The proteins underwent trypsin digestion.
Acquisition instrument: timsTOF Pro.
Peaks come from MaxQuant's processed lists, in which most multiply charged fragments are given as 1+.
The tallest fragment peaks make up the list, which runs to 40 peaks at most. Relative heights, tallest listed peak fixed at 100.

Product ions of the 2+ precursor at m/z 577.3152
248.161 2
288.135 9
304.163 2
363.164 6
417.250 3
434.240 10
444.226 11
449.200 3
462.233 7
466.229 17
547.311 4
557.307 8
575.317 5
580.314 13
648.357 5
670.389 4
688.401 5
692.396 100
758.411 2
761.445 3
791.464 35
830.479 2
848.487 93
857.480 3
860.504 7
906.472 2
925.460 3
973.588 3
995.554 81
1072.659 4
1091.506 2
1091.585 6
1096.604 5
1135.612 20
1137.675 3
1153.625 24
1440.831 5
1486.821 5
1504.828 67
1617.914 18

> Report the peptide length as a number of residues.
Its length is 10 residues.

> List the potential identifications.
* GTFGVLLW[Dioxidation]TK (prob. 90%)

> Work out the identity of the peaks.
248.161	y2
466.229	y3
692.396	y5
791.464	y6
848.487	y7
995.554	y8
1096.604	y9
363.164	b4
462.233	b5
575.317	b6
688.401	b7
906.472	b8
449.200	y3-17
830.479	y7-18
288.135	b3-18
444.226	b5-18
557.307	b6-18
670.389	b7-18
434.240	a5
1153.625	parent
304.163	int(FGV)
417.250	int(FGVL)

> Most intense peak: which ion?
At m/z 692.396 the ion is y5, which denotes the last 5 residues (LLWTK), charge 1+.

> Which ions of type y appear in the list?
y2, y3, y5, y6, y7, y8 and y9.

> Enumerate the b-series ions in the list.
b4, b5, b6, b7 and b8.